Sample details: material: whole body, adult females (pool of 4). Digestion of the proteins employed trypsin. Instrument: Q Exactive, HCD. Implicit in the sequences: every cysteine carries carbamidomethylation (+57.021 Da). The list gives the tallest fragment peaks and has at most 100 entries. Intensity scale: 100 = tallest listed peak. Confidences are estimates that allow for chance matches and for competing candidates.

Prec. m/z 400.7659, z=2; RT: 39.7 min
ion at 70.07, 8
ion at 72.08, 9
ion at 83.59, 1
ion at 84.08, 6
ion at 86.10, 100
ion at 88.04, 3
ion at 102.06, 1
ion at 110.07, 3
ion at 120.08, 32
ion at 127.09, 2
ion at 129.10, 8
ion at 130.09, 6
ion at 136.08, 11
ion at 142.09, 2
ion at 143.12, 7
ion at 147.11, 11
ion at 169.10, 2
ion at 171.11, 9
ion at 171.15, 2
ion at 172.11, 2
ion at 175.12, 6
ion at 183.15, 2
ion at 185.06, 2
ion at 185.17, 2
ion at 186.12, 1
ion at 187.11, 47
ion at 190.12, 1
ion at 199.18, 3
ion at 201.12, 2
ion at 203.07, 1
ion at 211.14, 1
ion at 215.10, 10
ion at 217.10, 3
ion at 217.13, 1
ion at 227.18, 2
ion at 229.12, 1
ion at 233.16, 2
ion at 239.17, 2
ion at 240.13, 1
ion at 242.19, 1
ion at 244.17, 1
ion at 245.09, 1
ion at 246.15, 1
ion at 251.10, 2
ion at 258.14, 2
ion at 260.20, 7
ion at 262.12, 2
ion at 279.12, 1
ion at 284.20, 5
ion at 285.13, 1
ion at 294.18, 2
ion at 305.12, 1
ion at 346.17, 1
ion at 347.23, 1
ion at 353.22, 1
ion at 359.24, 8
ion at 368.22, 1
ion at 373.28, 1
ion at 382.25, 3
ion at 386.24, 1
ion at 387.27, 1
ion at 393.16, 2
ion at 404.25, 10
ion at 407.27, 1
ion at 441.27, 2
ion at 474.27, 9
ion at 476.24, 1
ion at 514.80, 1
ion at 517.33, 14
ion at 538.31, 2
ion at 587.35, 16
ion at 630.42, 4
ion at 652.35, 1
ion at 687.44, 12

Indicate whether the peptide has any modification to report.
No.

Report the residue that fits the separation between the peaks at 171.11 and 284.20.
The gap equals 113.09 and corresponds to leucine or isoleucine (L/I), which has a residue mass of 113.08.

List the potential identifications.
LGILGSLK 99%

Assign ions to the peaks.
147.11: y1 | 260.20: y2 | 347.23: y3 | 404.25: y4 | 517.33: y5 | 630.42: y6 | 687.44: y7 | 171.11: b2 | 284.20: b3 | 129.10: y1-H2O | 130.09: y1-NH3 | 242.19: y2-H2O | 386.24: y4-H2O | 143.12: a2 | 199.18: int. IL-CO | 201.12: int. SL | 227.18: int. IL | 240.13: int. LGS-H2O | 258.14: int. LGS | 84.08: imm(K-NH3) | 86.10: imm(L/I)

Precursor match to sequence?
We calculate m/z 400.7656, so the error is +0.6 ppm.

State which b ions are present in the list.
b2 and b3.

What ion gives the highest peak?
The ion observed at m/z 86.10 is imm(L/I). It represents the immonium ion of leucine or isoleucine.

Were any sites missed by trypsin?
No missed sites.